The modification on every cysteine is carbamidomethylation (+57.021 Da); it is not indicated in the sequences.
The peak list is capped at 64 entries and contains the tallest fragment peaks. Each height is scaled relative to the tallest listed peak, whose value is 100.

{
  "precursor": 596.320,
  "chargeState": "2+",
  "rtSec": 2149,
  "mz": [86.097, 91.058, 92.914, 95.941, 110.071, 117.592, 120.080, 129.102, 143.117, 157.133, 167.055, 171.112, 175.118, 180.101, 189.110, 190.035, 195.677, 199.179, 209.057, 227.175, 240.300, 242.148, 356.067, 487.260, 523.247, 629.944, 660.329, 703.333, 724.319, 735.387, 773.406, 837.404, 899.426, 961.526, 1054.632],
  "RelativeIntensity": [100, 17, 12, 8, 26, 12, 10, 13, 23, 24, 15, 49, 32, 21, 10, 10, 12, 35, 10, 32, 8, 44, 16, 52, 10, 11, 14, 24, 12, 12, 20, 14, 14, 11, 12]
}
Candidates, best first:
  VAAIIDSM(ox)TVR - firm
Elemental formula: C50H90N14O17S
Theoretical neutral mass: 1190.6329 Da
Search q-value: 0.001
Protein's organism: Nitrospira moscoviensis
Precursor neutral mass: 1190.625 Da
Stretches of unproven order: V1-A2, D6-V10
Labelled peaks:
* 86.097 = immonium L/I
* 171.112 = b(2)
* 242.148 = b(3)
* 175.118 = y(1)
* 143.117 = a(2)
* 773.406 = y(7)-64
* 837.404 = y(7)
* 660.329 = y(6)-64
* 724.319 = y(6)

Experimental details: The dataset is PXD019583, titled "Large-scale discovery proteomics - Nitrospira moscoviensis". This sample is of Nitrospira moscoviensis origin. Sample conditions: run type: fraction series; strain: M-1; genome: NZ_CP011801.1; material: cells; medium: NOB mineral salts medium with nitrite; setting: membrane bioreactor, steady state; extract: soluble protein fraction, high pH reversed-phase fractionated; fraction: high pH fraction 6. The digest was prepared with trypsin. Measured on Q Exactive.